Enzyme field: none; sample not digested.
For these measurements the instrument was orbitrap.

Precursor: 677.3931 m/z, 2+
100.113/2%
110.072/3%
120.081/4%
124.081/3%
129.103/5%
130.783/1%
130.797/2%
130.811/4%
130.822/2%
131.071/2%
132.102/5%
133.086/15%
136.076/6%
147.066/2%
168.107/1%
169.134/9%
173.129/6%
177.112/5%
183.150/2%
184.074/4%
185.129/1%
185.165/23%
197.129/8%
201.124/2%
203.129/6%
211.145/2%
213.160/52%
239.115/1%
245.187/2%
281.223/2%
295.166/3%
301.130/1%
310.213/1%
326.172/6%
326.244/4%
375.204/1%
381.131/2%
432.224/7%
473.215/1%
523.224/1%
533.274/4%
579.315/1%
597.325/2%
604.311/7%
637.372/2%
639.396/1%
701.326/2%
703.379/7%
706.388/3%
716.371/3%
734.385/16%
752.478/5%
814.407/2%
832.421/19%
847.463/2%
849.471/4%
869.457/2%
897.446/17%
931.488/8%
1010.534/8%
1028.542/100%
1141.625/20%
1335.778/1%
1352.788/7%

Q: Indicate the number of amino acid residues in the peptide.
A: 12 residues.

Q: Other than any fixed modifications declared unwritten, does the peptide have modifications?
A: No, there is none to report.

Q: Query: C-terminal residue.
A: L/I = leucine or isoleucine.

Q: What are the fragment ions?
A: y1 132.102, y2 295.166, y3 432.224, y4 533.274, y5 604.311, y6 703.379, y7 832.421, y8 931.488, y9 1028.542, y10 1141.625, b2 213.160, b3 326.244, y7-H2O 814.407, y9-H2O 1010.534, a2 185.165, int PV-CO 169.134, int LP-CO 183.150, int PV 197.129, int LP 211.145, int TH 239.115, int HY 301.130, int LPV 310.213, int PVE 326.172, int ATHY 473.215, int PVEVAT 597.325, immonium H 110.072, immonium Y 136.076

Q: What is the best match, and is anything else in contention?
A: VLLPVEVATHYL
Estimated probability: 99%
Alternative assignments: none close

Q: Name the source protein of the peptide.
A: Sodium-dependent phosphate transport protein 2B (SLC34A2, O95436), residues 230 to 241.